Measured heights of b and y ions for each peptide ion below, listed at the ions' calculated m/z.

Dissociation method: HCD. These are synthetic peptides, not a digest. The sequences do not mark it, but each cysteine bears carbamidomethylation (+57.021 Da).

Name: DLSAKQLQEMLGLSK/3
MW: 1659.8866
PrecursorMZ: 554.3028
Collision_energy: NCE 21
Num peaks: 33
147.11 1 y1
229.12 16 b2
234.14 2 y2
316.15 3 b3
322.17 1 b6²⁺
324.69 1 y6²⁺
347.23 1 y3
378.72 1 b7²⁺
389.21 1 y7²⁺
404.25 5 y4
442.75 3 b8²⁺
453.24 2 y8²⁺
507.27 5 b9²⁺
509.78 1 y9²⁺
515.28 1 b5
517.33 5 y5
572.79 1 b10²⁺
629.33 1 b11²⁺
637.86 5 y11²⁺
643.34 2 b6
648.37 5 y6
657.84 1 b12²⁺
673.38 11 y12²⁺
716.90 100 y13²⁺
756.43 3 b7
773.44 1 y14²⁺
777.42 12 y7
884.48 1 b8
905.48 2 y8
1013.53 2 b9
1018.56 1 y9
1144.57 1 b10
1146.62 1 y10

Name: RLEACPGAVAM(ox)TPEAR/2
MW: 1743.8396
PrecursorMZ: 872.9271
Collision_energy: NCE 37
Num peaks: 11
175.12 53 y1
246.16 100 y2
399.24 27 b3
428.21 10 b8²⁺
472.25 57 y4
477.74 9 b9²⁺
573.30 19 y5
630.30 17 b5
855.41 27 b8
954.48 18 b9
1025.52 17 b10

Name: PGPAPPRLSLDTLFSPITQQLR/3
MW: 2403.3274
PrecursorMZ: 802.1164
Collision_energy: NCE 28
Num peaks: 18
155.08 10 b2
175.12 15 y1
323.17 22 b4
428.26 43 y7²⁺
471.77 17 y8²⁺
551.31 14 b11²⁺
601.83 27 b12²⁺
645.37 18 y5
658.37 47 b13²⁺
731.91 36 b14²⁺
766.43 12 y13²⁺
775.42 39 b15²⁺
855.50 100 y7
942.54 65 y8
1041.59 16 y18²⁺
1089.61 40 y9
1125.63 12 y20²⁺
1315.74 14 b13